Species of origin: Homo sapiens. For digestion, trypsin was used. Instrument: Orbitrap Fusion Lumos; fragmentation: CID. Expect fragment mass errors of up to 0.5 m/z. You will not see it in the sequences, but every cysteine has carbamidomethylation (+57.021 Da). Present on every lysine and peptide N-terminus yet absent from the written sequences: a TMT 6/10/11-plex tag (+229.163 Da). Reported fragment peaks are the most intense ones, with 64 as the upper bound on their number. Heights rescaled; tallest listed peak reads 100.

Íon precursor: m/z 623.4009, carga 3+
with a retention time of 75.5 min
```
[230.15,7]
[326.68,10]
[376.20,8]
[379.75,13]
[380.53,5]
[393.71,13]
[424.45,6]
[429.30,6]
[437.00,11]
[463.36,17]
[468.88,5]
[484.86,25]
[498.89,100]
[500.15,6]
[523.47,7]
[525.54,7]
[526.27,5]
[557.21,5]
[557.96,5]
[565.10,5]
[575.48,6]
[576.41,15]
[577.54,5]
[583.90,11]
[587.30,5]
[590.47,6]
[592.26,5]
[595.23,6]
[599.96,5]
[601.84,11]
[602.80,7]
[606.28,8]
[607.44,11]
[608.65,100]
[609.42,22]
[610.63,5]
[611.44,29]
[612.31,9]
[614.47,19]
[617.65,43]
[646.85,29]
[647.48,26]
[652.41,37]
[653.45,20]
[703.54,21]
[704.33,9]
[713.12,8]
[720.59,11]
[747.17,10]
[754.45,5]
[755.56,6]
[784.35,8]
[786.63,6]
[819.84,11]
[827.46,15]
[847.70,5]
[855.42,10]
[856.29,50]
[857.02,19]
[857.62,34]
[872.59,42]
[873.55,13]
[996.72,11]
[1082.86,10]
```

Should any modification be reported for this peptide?
No, nothing to report.

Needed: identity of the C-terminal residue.
K, that is, lysine.

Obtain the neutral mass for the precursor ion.
Multiplying (m/z − 1.00728) by 3 gives a neutral mass of 1867.181 Da.

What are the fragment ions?
y1 +K 376.20 | y2 +S 463.36 | y3 +L 576.41 | y4 +A 647.48 | y6 +PQ 872.59 | y6++ 437.00 | y8 +PL 1082.86 | y9++ +K 720.59 | b2 +AQ 429.30 | b3 +K 786.63 | b3++ 393.71 | b5 +PL 996.72 | b5++ 498.89 | b7++ +PQ 611.44 | b8++ +A 646.85 | b9++ +L 703.54 | b10++ +S 747.17 | precursor-H2O+++ 617.65 | y3 13C 577.54 | y6 13C 873.55

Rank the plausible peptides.
#1 AQKPLPQALSK - 99%

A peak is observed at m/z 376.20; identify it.
What appears at m/z 376.20 is y1, namely the last residue (K), charge 1+.

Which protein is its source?
Exosome complex component 10 (EXOSC10, Q01780), residues 208 to 218.

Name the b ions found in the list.
b2, b3, b5, b7, b8, b9 and b10.